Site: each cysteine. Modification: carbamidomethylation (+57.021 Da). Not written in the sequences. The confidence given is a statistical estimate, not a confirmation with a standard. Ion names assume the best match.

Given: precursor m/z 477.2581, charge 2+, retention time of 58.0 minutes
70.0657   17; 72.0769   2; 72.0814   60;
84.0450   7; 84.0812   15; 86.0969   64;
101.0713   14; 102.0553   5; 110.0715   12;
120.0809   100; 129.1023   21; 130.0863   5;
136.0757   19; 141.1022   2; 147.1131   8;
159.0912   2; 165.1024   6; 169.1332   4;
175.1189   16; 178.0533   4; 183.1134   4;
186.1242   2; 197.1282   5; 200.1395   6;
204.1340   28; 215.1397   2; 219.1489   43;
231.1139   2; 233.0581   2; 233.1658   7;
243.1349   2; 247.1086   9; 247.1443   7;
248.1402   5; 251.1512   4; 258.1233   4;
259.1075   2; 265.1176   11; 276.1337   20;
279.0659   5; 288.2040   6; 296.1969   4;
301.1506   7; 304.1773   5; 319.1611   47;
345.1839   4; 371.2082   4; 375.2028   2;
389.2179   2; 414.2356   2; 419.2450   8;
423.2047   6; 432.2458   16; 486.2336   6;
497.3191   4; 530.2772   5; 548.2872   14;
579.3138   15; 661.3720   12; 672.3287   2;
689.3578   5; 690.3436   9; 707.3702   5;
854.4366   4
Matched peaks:
| m/z | ion |
|---|---|
| 147.11 | y1 |
| 204.13 | y2 |
| 319.16 | y3 |
| 432.25 | y4 |
| 579.31 | y5 |
| 707.37 | y6 |
| 854.44 | y7 |
| 247.14 | b2 |
| 375.20 | b3 |
| 129.10 | y1-H2O |
| 130.09 | y1-NH3 |
| 186.12 | y2-H2O |
| 301.15 | y3-H2O |
| 414.24 | y4-H2O |
| 690.34 | y6-NH3 |
| 219.15 | a2 |
| 248.14 | internal FQ-CO |
| 276.13 | internal FQ |
| 389.22 | internal QFI |
| 423.20 | internal FQF |
| 72.08 | Imm-V |
| 84.05 | Imm-Q-NH3 |
| 84.08 | Imm-K-NH3 |
| 86.10 | Imm-L/I |
| 101.07 | Imm-Q |
| 120.08 | Imm-F |
Peptide: VFQFIN(deam)GK - 0.99
Modifications: deamidation on N6
Molecular formula: C46H68N10O12
Error: -0.2 ppm
Backbone bonds with an ion: 7 of 7
Protein: Large ribosomal subunit protein eL24 (DPMN_055315, A0A9D4CQJ4)
Protein positions: 28-35
Taxon: Dreissena polymorpha
Measured neutral mass: 952.502 Da
Order taken from the database: none

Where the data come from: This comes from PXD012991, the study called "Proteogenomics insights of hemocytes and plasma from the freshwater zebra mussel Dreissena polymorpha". The sample comes from Dreissena polymorpha. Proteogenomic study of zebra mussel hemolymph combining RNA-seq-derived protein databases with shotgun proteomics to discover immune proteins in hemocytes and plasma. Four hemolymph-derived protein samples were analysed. The peptides come from proteins digested with trypsin. Acquisition instrument: Q Exactive.